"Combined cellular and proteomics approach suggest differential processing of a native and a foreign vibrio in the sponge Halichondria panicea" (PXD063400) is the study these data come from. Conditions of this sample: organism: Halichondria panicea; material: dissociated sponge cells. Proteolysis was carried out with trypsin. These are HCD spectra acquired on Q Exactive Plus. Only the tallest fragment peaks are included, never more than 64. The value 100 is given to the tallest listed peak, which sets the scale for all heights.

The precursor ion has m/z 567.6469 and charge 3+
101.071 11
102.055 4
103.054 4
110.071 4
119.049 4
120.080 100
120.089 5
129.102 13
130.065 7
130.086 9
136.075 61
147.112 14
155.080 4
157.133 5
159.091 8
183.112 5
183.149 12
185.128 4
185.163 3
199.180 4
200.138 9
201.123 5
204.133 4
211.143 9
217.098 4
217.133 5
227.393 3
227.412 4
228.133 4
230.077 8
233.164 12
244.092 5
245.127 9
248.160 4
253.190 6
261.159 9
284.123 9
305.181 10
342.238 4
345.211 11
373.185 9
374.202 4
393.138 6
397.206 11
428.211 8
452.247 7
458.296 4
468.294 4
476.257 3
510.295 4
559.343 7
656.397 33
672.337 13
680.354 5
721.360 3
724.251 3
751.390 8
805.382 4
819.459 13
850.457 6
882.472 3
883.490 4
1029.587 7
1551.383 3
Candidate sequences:
#1 LAQDPFPLYPGEILK (near certain)
Monoisotopic mass: 1699.9185 Da
Precursor error: +0.2 ppm
Bond coverage: 7 of 14
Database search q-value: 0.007
Peaks accounted for: imm Q (101.071), imm E (102.055), imm F (120.080), y1-18 (129.102), y1-17 (130.086), imm Y (136.075), y1 (147.112), int. PG (155.080), a2 (157.133), int. PL-28 (183.149), b2 (185.128), int. PL (211.143), int. PF-28 (217.133), int. QD (244.092), int. PF (245.127), int. PGE (284.123), int. PGEI (397.206), b4 (428.211), int. PGEIL (510.295), y5 (559.343), y6 (656.397), b6 (672.337), y7 (819.459), b8 (882.472), y9 (1029.587)